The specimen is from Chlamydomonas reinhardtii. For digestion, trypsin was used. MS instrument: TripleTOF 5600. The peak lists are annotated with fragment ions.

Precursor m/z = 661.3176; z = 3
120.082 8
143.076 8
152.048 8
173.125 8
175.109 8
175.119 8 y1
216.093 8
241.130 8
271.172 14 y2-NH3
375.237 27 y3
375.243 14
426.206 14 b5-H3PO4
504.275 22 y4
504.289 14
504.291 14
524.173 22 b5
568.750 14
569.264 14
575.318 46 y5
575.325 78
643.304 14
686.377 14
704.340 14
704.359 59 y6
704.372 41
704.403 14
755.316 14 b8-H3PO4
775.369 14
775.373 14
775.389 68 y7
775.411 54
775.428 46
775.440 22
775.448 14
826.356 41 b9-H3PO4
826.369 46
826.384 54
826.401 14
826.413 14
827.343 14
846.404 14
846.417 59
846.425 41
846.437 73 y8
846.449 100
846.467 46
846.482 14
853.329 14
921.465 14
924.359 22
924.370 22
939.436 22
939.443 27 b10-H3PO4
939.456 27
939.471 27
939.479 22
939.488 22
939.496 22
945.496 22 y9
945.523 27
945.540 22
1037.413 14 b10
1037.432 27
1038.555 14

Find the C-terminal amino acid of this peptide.
Arginine, symbol R.

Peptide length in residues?
19 residues long.

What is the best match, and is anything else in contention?
1. AAS[Phospho]DVVDDALVAAEAESLR (confidence 0.99)

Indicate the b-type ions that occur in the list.
b5 and b10.

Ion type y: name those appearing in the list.
y1, y3, y4, y5, y6, y7, y8 and y9.

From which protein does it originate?
Methyl-accepting transducer domain-containing protein (CHLRE_12g560450v5, A0A2K3D5H8), residues 1304 to 1322.